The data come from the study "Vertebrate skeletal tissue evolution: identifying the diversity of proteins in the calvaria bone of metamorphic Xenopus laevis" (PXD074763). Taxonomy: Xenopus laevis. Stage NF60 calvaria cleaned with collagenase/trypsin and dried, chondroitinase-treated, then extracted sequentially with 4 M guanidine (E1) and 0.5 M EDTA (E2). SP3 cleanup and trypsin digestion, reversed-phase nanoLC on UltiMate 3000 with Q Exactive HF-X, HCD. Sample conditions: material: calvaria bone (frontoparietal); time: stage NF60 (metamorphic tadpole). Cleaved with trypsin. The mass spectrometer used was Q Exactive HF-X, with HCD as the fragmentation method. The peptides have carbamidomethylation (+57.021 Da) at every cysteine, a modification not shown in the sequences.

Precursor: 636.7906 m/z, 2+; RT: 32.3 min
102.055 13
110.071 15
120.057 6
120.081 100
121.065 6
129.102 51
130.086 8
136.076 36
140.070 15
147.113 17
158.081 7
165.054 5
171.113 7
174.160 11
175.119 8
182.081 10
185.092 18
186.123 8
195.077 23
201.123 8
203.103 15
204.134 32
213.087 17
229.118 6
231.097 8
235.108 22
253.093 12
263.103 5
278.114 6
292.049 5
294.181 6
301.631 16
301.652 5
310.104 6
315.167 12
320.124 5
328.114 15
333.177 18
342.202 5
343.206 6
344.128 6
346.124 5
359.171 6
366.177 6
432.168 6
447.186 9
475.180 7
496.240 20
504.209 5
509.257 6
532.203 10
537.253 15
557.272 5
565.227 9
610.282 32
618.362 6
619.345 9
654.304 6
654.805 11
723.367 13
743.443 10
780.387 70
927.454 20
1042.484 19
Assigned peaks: 147.11: y1 +K | 204.13: y2 +G | 333.18: y3 +E | 496.24: y4 +Y | 610.28: y5 +N | 723.37: y6 +L | 780.39: y7 +G | 927.45: y8 +F | 1042.48: y9 +D | 231.10: b2 +ET | 346.12: b3 +D | 129.10: y1-H2O | 130.09: y1-NH3 | 186.12: y2-H2O | 315.17: y3-H2O | 213.09: b2-H2O | 328.11: b3-H2O | 475.18: b4-H2O | 532.20: b5-H2O | 102.06: a1 | 203.10: a2 | 171.11: int GL | 235.11: int DF-CO | 263.10: int DF | 278.11: int NY | 320.12: int DFG | 120.08: Imm-F | 136.08: Imm-Y
Proposed sequence: ETDFGLNYEGK
ID confidence: 0.99
Modified residues: none; Molecular formula: C56H81N13O21; Calculated mass: 1271.5670 Da; Matched intensity: 66%